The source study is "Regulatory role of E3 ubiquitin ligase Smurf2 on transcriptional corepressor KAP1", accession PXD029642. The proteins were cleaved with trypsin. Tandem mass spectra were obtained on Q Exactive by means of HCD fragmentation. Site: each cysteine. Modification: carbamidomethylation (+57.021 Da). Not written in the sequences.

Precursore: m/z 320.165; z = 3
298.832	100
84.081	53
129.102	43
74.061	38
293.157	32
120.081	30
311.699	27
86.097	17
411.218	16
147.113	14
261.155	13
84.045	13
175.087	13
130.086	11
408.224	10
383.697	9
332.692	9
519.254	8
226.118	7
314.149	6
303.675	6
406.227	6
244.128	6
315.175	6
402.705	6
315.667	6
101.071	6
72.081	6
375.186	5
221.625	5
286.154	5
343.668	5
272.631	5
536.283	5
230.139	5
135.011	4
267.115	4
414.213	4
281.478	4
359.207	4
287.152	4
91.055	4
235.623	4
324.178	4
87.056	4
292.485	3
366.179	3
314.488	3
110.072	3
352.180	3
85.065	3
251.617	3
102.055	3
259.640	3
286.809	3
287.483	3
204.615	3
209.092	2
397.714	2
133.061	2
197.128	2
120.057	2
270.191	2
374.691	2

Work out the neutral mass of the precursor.
That works out to 957.473 Da: (m/z − 1.00728) × 3.

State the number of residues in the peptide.
Residues: 7.

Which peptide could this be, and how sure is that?
M[Oxidation]FKQFNK
Match probability: 0.99

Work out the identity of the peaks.
y1++ = 74.06 | imm(Q-NH3) = 84.05 | imm(K-NH3) = 84.08 | imm(N) = 87.06 | imm(Q) = 101.07 | imm(F) = 120.08 | y1-H2O = 129.10 | y1-NH3 = 130.09 | y1 = 147.11 | y3++ = 204.62 | y2-NH3 = 244.13 | y2 = 261.16 | a2 = 267.12 | parent-CH4SO+++ = 298.83 | parent-NH3+++ = 314.49 | y5-NH3++ = 324.18 | y5++ = 332.69 | b3-CH4SO = 359.21 | y6-NH3++ = 397.71 | y6++ = 406.23 | y3 = 408.22 | y4-NH3 = 519.25 | y4 = 536.28

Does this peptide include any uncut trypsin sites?
The sequence shows 1: after K3.

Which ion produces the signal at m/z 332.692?
Ion: y5++. m/z: 332.692. Corresponds to the last 5 residues (KQFNK), charge 2+.

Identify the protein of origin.
Transcription intermediary factor 1-beta (TRIM28, Q13263), residues 768 to 774.

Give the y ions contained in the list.
y1, y2, y3, y4, y5 and y6.